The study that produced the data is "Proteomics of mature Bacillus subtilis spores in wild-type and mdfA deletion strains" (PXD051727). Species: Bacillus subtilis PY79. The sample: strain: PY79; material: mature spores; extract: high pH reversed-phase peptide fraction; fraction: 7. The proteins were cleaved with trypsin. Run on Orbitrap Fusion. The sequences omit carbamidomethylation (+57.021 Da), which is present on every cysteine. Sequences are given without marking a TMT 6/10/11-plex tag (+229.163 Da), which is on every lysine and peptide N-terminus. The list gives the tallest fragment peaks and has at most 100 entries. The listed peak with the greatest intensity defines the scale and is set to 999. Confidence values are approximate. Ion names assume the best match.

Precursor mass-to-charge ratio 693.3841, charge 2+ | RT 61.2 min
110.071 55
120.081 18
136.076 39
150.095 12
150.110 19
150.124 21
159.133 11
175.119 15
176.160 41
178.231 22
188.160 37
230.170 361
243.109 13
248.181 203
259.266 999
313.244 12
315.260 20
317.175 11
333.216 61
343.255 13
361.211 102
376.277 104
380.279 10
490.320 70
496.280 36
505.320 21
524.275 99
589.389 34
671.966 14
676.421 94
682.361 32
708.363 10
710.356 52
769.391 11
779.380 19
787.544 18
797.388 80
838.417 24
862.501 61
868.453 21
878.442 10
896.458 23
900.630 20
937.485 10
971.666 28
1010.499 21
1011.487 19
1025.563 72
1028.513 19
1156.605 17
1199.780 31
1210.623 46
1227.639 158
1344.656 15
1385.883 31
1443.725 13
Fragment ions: {"136.076": "immonium Y", "230.170": "tag ion", "333.216": "a1+", "361.211": "b1+", "376.277": "y1+", "490.320": "y2+", "496.280": "a2+", "524.275": "b2+", "589.389": "y3+", "676.421": "y4+", "682.361": "a3+", "710.356": "b3+", "769.391": "a4+", "779.380": "b4-H2O+", "797.388": "b4+", "862.501": "y5+", "878.442": "b5-H2O+", "896.458": "b5+", "1010.499": "b6+", "1025.563": "y6+"}
Suggested sequence: MYWSVNK [0.99]
Molecular formula: C59[13C]8H102N12[15N]2O15S; Calculated monoisotopic mass: 1384.7579 Da; Matched intensity: 40%; Bond coverage: 6 of 6; From protein: Teichoic acid poly(glycerol phosphate) polymerase (tagF, P13485); Organism: Bacillus subtilis